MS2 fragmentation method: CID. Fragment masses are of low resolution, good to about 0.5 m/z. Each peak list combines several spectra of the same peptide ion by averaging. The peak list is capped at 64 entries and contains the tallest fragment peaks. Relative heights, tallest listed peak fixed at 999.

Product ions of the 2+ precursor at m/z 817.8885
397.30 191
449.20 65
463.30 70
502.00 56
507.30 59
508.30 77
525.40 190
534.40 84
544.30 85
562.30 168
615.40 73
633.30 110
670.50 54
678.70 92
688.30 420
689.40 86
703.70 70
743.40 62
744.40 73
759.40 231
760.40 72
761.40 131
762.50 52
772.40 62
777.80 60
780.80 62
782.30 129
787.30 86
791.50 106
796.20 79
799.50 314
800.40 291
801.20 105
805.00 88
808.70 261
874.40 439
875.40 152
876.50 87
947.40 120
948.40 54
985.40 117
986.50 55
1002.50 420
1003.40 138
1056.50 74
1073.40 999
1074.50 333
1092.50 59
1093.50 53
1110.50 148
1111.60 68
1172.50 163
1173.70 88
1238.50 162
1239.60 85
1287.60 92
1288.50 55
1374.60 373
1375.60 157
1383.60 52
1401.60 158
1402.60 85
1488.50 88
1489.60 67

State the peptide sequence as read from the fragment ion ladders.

Precursor neutral mass is 1633.762 Da (m/z 817.8885, charge state 2+).

y series (read from the C-terminus; start 19.018, water plus a proton):
y 397.30: +378.28 = a stretch that the mass alone does not identify
y 525.40: +128.10 = K/Q
y 688.30: +162.90 = Y
y 759.40: +71.10 = A
y 874.40: +115.00 = D
y 1002.50: +128.10 = K/Q
y 1073.40: +70.90 = A
y 1172.50: +99.10 = V
y 1287.60: +115.10 = D
y 1374.60: +87.00 = S
The gap from the last y ion to the whole peptide (MH+) is 260.17, which corresponds to tentatively E + M, or F + L/I, or L/I + M(+15.99), or P + Y, order unknown

The b ions, taken from the N-terminus, build up from a proton (1.007):
b 463.30: +462.29 = a stretch that the mass alone does not identify
b 562.30: +99.00 = V
b 633.30: +71.00 = A
b 761.40: +128.10 = K/Q
b 947.40: +186.00 = tentatively W, or A + D, or E + G, or S + V, order unknown
b 1110.50: +163.10 = Y
b 1238.50: +128.00 = K/Q
b 1401.60: +163.10 = Y
From the last b ion to the whole peptide (MH+, less water): 215.16 = tentatively K/Q + S, or N + T, order unknown

From these steps alone: (260.17 Da)SDVA(K/Q)DAY(K/Q)Y(215.16 Da).

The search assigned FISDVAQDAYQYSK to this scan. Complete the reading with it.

260.17 Da is FI, whose residues add up to 260.152.
215.16 Da is SK, whose residues add up to 215.127.
Its calculated mass is 1633.762 Da, and the precursor gives 1633.762.

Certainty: very high
Peak assignments: y3 = 397.30, b4 = 463.30, y8^2 = 502.00, y4-H2O = 507.30, y4-NH3 = 508.30, y4 = 525.40, b5-H2O = 544.30, b5 = 562.30, b6-H2O = 615.40, b6 = 633.30, y5 = 688.30, y5 M+1 = 689.40, b7-H2O = 743.40, y6 = 759.40, y6 M+1 = 760.40, b7 = 761.40, b7 M+1 = 762.50, precursor-H2O^2 = 808.70, y7 = 874.40, y7 M+1 = 875.40, b9 = 947.40, b9 M+1 = 948.40, y8-NH3 = 985.40, y8-NH3 M+1 = 986.50, y8 = 1002.50, y8 M+1 = 1003.40, y9-NH3 = 1056.50, y9 = 1073.40, y9 M+1 = 1074.50, b10-H2O = 1092.50, b10 = 1110.50, b10 M+1 = 1111.60, y10 = 1172.50, y10 M+1 = 1173.70, b11 = 1238.50, b11 M+1 = 1239.60, y11 = 1287.60, y11 M+1 = 1288.50, y12 = 1374.60, y12 M+1 = 1375.60, b12-H2O = 1383.60, b12 = 1401.60, b12 M+1 = 1402.60